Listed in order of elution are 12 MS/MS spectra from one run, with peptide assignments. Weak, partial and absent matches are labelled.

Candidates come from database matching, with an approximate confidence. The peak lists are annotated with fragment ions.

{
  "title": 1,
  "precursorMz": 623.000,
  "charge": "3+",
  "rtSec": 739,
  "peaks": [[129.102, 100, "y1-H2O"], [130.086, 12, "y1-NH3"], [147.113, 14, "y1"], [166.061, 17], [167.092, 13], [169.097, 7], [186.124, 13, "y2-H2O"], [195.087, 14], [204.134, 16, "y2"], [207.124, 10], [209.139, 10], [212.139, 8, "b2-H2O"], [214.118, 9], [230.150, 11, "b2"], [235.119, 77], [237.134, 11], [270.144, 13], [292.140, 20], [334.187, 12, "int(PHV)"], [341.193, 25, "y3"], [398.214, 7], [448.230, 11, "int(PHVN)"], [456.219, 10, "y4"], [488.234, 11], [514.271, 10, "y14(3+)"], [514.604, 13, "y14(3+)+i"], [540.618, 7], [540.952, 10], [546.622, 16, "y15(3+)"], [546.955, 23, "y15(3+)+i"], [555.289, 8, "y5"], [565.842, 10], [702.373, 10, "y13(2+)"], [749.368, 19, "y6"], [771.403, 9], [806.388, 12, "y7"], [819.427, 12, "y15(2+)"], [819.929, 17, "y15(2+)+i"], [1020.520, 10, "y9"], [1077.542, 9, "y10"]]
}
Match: TKPHVNIGTIGH[Carbamidomethyl]VDHGK
Conf.: 75%
Other contenders: none close

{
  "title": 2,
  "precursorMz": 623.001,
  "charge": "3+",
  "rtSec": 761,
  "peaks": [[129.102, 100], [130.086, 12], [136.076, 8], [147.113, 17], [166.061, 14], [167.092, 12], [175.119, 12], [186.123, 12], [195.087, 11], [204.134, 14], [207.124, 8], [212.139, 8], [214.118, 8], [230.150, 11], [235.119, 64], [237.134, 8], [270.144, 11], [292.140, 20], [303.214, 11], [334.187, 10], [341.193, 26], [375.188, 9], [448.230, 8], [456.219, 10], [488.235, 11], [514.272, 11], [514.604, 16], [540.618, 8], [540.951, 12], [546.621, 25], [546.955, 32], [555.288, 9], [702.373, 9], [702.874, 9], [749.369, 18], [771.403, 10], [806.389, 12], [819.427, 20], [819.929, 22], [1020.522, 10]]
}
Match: unidentified

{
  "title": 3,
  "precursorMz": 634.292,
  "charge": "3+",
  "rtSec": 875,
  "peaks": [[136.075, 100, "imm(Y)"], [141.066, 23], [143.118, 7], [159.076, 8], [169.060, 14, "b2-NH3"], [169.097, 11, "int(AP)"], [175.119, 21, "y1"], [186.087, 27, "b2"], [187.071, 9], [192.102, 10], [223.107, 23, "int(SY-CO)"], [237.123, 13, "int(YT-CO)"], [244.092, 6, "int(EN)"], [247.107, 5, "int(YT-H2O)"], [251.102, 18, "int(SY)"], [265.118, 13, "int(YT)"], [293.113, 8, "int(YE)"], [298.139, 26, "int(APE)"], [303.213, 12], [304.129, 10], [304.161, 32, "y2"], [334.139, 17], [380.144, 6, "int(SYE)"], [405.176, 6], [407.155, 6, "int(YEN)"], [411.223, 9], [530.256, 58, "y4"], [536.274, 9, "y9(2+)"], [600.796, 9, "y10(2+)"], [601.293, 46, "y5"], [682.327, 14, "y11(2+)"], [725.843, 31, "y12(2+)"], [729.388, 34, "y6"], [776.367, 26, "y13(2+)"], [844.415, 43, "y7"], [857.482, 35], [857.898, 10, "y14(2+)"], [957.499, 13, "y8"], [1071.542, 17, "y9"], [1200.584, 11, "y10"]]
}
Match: ANYTSYENIDKAPEER with an M+1 precursor
Conf.: 65%
Other contenders: AN[Deamidated]YTSYENIDKAPEER, 25%
Deamidation and a 13C precursor both add about 1 Da.
Species: Acetivibrio thermocellus

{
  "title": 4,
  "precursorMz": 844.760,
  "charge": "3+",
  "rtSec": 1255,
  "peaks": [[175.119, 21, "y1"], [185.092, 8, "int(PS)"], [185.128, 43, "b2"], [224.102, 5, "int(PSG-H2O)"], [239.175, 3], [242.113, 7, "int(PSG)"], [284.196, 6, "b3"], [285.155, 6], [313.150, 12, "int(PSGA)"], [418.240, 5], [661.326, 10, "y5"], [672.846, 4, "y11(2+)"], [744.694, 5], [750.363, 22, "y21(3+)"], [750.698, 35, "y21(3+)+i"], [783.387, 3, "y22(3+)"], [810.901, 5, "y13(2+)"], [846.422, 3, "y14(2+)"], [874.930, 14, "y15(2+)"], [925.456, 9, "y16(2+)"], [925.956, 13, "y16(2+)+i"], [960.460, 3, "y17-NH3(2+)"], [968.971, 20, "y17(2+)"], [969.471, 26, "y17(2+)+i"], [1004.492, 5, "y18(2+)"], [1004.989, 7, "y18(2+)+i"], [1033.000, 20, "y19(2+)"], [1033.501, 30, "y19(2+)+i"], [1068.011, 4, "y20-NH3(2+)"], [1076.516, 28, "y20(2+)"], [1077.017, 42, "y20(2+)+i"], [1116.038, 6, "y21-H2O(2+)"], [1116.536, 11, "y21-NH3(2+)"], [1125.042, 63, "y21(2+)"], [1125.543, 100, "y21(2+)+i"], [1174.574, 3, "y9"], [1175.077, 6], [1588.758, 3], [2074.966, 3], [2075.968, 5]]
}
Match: ALVPSGASTGAFEAVELRDGDK[Carbamidomethyl]ER
Conf.: 65%
Other contenders: none close

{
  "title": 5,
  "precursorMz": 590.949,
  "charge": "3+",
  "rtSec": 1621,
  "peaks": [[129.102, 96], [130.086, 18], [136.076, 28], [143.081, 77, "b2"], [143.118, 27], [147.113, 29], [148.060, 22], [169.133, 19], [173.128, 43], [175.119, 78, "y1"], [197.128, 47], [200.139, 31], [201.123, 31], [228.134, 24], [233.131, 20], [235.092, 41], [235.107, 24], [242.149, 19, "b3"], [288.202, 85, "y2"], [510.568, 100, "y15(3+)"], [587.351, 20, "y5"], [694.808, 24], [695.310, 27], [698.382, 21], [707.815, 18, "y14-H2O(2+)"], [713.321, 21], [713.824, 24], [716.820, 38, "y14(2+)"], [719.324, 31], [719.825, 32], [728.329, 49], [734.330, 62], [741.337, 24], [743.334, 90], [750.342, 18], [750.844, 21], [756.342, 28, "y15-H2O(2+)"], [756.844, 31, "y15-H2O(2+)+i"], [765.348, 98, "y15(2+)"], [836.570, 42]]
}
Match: AAVPSGASTGAFEAVELR + a calcium ion in place of two protons (+37.947 Da) (site open)
Conf.: 40%
Other contenders: none close

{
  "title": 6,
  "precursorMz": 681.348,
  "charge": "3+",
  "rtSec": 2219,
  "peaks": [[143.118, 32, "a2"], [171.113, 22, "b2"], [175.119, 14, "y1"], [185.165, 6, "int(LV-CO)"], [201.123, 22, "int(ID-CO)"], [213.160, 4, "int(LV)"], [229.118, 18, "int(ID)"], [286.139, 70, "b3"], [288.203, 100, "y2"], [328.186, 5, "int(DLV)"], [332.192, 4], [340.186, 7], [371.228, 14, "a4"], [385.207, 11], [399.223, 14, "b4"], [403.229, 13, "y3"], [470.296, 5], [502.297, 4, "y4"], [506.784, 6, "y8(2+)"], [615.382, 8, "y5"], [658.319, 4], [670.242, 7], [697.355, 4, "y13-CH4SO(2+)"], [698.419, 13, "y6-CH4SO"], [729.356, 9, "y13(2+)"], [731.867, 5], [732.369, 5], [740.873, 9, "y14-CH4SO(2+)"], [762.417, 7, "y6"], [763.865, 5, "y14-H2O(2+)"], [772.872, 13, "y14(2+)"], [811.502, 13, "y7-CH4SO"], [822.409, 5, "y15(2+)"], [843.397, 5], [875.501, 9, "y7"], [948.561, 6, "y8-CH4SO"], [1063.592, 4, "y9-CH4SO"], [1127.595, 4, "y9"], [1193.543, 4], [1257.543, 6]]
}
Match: GIDLVSGGTDN[Deamidated]HLM[Oxidation]LVDLR
Conf.: 98%
Other contenders: none close
Explained intensity: 88%
Species: Acetivibrio thermocellus

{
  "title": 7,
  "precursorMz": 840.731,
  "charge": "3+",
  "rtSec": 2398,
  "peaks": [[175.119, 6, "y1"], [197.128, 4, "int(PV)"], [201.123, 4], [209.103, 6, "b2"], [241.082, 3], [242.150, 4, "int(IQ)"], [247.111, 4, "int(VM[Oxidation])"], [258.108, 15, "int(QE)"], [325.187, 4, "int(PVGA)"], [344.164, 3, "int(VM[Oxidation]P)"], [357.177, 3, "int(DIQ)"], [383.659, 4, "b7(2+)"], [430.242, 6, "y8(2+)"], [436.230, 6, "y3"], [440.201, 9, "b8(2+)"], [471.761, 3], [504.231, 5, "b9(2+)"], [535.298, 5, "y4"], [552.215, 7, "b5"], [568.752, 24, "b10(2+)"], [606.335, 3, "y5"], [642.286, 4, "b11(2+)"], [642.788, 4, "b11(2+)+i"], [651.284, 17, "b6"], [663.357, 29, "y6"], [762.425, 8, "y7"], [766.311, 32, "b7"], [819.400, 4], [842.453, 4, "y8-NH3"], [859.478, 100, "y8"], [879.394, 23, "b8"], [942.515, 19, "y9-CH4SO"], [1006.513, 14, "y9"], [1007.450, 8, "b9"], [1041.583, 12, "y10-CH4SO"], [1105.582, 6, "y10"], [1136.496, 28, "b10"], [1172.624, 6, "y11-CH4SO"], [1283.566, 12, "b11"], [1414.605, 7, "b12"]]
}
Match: HADNNVDIQEFMVM[Oxidation]PVGAVNFR with an M+1 precursor
Conf.: 99%
Other contenders: none close
Explained intensity: 97%
Species: Tepidimicrobium xylanilyticum

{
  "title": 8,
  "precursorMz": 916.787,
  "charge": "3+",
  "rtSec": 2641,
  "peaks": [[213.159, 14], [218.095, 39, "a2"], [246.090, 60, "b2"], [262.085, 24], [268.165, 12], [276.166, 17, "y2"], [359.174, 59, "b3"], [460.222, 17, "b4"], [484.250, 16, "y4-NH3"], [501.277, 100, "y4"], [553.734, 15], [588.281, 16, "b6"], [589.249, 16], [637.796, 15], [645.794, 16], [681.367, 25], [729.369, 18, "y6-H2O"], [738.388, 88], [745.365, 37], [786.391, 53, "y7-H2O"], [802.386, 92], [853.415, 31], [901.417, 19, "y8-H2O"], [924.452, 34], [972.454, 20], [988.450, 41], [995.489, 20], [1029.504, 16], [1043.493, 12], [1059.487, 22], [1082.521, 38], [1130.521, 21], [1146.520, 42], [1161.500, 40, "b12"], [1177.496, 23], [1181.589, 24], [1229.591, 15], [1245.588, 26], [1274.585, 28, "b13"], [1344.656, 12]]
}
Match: NMITGAAQMDGAILVVAATDGVM[Oxidation]PQTR with an M+1 precursor
Conf.: 55%
Other contenders: NMITGAAQM[Oxidation]DGAILVVAATDGVMPQTR with an M+1 precursor, 35%
Same sequence; the site is what is uncertain.
Species: Coprothermobacter proteolyticus

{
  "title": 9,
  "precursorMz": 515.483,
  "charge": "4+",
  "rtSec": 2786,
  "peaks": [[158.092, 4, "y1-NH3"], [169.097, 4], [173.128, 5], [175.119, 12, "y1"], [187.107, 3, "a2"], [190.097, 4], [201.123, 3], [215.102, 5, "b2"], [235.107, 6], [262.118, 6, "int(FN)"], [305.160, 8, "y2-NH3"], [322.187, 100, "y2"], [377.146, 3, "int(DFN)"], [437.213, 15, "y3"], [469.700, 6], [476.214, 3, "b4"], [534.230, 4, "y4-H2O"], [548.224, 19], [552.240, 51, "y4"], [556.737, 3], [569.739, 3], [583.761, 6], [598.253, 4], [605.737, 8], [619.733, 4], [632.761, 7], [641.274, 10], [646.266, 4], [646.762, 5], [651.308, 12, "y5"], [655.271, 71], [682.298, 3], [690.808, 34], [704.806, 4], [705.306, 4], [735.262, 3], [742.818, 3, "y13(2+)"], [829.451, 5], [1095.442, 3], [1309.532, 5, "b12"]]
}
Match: VDFNVPLDAEGNVVDDFR, carrying a calcium ion in place of two protons (+37.947 Da) at an undetermined site
Conf.: 90%
Other contenders: none close
Species: Coprothermobacter proteolyticus

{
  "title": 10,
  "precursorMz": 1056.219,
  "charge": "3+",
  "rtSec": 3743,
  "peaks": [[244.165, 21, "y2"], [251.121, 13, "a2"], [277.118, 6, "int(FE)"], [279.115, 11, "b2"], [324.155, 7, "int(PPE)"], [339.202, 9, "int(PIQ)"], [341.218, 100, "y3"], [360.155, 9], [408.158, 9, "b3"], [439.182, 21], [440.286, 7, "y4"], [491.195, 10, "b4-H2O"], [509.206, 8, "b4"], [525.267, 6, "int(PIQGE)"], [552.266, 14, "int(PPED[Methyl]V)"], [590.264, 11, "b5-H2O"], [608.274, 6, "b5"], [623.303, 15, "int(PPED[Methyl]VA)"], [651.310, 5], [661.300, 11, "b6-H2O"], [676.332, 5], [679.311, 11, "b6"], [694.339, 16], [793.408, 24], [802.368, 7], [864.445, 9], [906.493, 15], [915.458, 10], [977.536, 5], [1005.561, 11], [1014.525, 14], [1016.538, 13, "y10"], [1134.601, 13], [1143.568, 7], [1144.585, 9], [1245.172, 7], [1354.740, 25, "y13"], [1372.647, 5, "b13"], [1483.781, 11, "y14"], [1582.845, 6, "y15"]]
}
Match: MFETVAPPED[Methyl]VAAVLVEPIQGEGGYIVPPK
Conf.: 25%
Other contenders: MFETVAPPE[Methyl]DVAAVLVEPIQGEGGYIVPPK, 15%
Same sequence; the site is what is uncertain.

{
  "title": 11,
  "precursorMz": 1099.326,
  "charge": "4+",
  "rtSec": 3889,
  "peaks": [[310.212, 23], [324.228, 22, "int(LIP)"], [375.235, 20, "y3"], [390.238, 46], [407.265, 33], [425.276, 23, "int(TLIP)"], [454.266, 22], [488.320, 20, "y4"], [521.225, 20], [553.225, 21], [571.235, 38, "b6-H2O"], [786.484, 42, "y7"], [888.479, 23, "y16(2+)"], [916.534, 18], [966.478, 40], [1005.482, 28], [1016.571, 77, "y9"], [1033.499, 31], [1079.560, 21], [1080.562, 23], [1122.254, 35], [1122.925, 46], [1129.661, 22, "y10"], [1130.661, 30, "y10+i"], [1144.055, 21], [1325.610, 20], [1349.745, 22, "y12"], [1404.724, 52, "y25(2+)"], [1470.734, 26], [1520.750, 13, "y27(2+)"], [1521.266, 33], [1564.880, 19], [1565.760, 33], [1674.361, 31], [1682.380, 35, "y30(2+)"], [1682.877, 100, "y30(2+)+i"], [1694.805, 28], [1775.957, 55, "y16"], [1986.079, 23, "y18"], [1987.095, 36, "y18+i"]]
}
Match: IDSEGSITLIPILTMPEDDKTHPIPDLTGYITEGQIILSR with an M+2 precursor
Conf.: 90%
Other contenders: none close
Explained intensity: 51%
Species: Acetivibrio thermocellus

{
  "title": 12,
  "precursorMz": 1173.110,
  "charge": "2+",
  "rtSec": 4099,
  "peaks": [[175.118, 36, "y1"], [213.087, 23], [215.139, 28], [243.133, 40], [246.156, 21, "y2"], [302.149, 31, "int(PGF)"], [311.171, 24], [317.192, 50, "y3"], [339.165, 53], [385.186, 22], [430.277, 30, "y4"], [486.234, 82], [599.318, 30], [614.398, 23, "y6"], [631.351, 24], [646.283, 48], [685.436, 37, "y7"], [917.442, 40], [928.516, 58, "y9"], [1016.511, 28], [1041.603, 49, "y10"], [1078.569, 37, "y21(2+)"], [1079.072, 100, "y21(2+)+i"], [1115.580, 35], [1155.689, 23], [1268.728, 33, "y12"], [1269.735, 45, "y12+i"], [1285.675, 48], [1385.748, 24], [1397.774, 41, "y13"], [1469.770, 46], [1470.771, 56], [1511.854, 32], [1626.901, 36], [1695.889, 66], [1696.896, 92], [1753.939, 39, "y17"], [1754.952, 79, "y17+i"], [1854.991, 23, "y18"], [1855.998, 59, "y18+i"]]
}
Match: STPGFTGADLENLLNEAALLAAR with an M+1 precursor
Conf.: 99%
Other contenders: none close
Explained intensity: 47%
Species: Acetivibrio thermocellus

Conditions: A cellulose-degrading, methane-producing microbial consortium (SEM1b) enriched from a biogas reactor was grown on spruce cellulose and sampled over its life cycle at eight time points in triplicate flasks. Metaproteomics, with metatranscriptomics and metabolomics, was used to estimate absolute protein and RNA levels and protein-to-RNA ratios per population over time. Sample details: organism: SEM1b microbial consortium (Ruminiclostridium thermocellum, Coprothermobacter proteolyticus, Methanothermobacter thermautotrophicus and others); material: cells from culture; medium: spruce cellulose medium; time: 13 h. The digest was prepared with trypsin. These are HCD spectra acquired on Q Exactive.